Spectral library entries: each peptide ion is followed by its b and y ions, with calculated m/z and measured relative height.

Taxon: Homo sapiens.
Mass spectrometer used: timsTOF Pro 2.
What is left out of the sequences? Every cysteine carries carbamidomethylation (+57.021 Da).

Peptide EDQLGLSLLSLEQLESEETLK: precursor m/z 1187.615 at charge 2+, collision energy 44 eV
(361.245;1000) y3
(835.404;944) y7
(486.219;911) b4
(706.362;911) y6
(656.325;900) b6
(1405.706;811) y12
(490.287;800) y4
(619.330;800) y5
(1318.674;800) y11
(543.241;745) b5
(948.488;733) y8
(1205.590;611) y10
(1518.790;611) y13
(1056.557;589) b10
(743.357;500) b7
(1076.547;456) y9
(969.525;422) b9
(1169.641;422) b11
(1298.684;389) b12
(1631.874;100) y14

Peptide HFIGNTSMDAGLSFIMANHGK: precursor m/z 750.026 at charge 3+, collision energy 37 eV
(657.314;1000) y6
(757.363;950) b7
(897.421;887) y17++
(559.295;738) y10++
(537.737;724) b10++
(888.403;674) b8
(770.398;667) y7
(666.306;610) b13++
(341.193;596) y3
(680.838;582) y13++
(566.248;518) b11++
(623.324;511) y12++
(398.219;503) b3
(455.236;496) y4
(455.240;482) b4
(385.703;454) y7++
(459.237;454) y8++
(982.472;447) y19++
(796.382;433) b15++
(1074.467;433) b10
(1004.498;411) y9
(502.219;404) b9++
(1131.489;390) b11
(670.331;383) b6
(917.466;383) y8
(569.283;340) b5
(502.753;312) y9++
(1244.573;291) b12
(954.443;284) b18++
(526.273;213) y5
(1003.430;199) b9
(1117.582;170) y10

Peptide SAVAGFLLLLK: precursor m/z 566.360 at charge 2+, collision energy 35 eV
(373.281;1000) y3
(260.197;689) y2
(258.145;644) b3
(803.539;606) y7
(486.365;545) y4
(599.449;432) y5
(874.576;432) y8
(533.272;303) b6
(973.644;174) y9

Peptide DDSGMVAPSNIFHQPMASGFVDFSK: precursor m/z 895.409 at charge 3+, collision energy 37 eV
(506.155;1000) b5
(381.213;993) y3
(1040.501;964) y19++
(1004.983;929) y18++
(593.284;836) y11++
(605.224;586) b6
(1090.036;586) y20++
(799.398;564) y7
(1088.508;550) y10
(956.457;486) y17++
(231.061;436) b2
(676.261;407) b7
(957.468;407) y9
(886.430;371) y8
(773.313;364) b8
(1185.561;357) y11
(375.115;336) b4
(595.309;336) y5
(1227.583;329) y23++
(1499.658;293) b14
(1155.556;257) y21++
(318.093;243) b3
(496.240;171) y4
(1184.067;79) y22++
(860.345;64) b9
(1313.620;64) y12

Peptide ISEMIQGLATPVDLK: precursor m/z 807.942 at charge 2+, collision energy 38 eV
(330.166;1000) b3
(913.535;728) y9
(1041.594;559) y10
(1154.678;559) y11
(375.224;467) y3
(872.455;415) b8
(856.514;405) y8
(571.345;379) y5
(1044.539;282) b10
(943.492;251) b9
(574.291;236) b5
(759.371;220) b7
(743.430;200) y7
(672.393;185) y6
(702.349;113) b6
(1285.718;97) y12
(461.206;46) b4

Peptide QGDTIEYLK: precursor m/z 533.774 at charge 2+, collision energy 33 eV
(552.303;1000) y4
(938.483;641) y8
(665.387;496) y5
(881.461;359) y7
(423.260;299) y3
(766.435;103) y6

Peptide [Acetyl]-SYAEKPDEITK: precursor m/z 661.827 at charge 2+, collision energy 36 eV
(293.113;1000) b2
(364.150;912) b3
(248.160;833) y2
(493.193;684) b4
(490.287;518) y4
(605.314;509) y5
(959.504;509) y8
(702.367;465) y6
(830.462;465) y7
(1030.542;360) y9
(962.410;316) b8
(1176.542;272) b10
(1075.494;219) b9